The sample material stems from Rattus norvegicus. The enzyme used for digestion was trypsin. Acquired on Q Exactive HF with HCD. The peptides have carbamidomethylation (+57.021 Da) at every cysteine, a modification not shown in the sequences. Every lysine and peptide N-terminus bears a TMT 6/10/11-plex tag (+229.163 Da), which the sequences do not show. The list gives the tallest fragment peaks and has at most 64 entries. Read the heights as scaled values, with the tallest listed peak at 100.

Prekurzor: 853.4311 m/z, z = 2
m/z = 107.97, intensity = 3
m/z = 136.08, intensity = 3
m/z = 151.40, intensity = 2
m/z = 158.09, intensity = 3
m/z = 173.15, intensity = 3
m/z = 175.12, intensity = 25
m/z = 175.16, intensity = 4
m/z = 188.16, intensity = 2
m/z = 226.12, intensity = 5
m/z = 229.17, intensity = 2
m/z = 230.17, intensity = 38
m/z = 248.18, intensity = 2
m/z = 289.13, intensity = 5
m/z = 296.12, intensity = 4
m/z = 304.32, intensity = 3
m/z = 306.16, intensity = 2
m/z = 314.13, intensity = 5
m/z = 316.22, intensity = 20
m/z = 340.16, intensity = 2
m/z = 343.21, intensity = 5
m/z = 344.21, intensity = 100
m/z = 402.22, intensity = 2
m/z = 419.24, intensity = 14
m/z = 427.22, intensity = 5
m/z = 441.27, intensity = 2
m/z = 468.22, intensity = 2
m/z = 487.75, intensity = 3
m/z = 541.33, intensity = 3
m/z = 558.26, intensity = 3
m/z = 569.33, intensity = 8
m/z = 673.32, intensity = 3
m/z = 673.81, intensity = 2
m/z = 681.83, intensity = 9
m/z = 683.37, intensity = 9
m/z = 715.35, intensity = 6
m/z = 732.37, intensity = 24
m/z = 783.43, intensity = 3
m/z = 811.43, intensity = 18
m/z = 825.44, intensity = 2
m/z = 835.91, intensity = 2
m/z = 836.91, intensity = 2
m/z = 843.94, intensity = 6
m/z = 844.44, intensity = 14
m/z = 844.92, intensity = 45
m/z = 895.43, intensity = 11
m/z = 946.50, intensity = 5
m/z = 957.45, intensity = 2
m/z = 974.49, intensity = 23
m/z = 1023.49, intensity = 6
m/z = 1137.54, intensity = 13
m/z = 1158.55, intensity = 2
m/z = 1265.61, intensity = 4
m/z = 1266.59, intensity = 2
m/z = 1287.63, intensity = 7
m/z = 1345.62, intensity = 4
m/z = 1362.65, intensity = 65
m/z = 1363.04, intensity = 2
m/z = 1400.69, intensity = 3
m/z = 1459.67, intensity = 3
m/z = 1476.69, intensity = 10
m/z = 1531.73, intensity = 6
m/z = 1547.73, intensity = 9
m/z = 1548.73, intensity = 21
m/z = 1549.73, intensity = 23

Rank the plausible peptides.
NPQNQYPSELMR (confidence 0.99)

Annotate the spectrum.
imm(Y) (136.08), y1-NH3 (158.09), y1 (175.12), int. PQ (226.12), cleaved tag (230.17), y2-NH3 (289.13), int. PSE-H2O (296.12), y2 (306.16), int. PSE (314.13), a1 (316.22), int. PQN (340.16), b1 (344.21), y3-NH3 (402.22), y3 (419.24), int. PSEL (427.22), b2 (441.27), int. PQNQ (468.22), a3 (541.33), b3 (569.33), y11-NH3++ (673.32), y11++ (681.83), b4 (683.37), y6-NH3 (715.35), y6 (732.37), a5 (783.43), b5 (811.43), prec-NH3++ (844.92), y7 (895.43), a6 (946.50), b6 (974.49), y8 (1023.49), y9 (1137.54), y10 (1265.61), b9 (1287.63), y11-NH3 (1345.62), y11 (1362.65), b11 (1531.73)

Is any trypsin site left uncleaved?
None were missed.

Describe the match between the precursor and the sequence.
The m/z should be 853.4301 in theory, so the error is +1.2 ppm.